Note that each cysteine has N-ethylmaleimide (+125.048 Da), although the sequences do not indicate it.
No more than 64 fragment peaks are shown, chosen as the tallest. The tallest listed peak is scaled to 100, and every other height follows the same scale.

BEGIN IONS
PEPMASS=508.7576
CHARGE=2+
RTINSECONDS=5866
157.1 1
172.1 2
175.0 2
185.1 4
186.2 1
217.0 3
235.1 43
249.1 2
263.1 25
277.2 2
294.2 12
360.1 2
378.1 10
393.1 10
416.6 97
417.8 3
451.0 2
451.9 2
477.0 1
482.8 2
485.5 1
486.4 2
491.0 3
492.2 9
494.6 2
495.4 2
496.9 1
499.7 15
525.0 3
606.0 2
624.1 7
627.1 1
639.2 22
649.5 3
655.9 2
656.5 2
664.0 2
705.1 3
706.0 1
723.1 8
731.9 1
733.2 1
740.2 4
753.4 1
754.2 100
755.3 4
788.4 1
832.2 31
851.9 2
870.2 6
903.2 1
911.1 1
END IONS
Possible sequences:
1) DFDFVVFK, probability 99%
Modifications: none | Elemental formula: C51H69N9O13 | Mass error: -0.8 ppm | Share of listed intensity explained: 60% | Backbone bonds with an ion: 7 of 7 | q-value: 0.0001 | Precursor neutral mass: 1015.501 Da
Explained peaks: 235.1 (a2) | 263.1 (b2) | 294.2 (y2) | 378.1 (b3) | 393.1 (y3) | 451.0 (y7++) | 492.2 (y4) | 499.7 (prec-H2O++) | 525.0 (b4) | 606.0 (b5-H2O) | 624.1 (b5) | 639.2 (y5) | 705.1 (b6-H2O) | 706.0 (b6-H2O isotope) | 723.1 (b6) | 754.2 (y6) | 755.3 (y6 isotope) | 870.2 (b7)

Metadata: Digestion protease: trypsin. The fragmentation method was CID, and the measurements were made on Orbitrap Fusion Lumos. Fragments were measured at unit resolution, so match them within 0.5 m/z.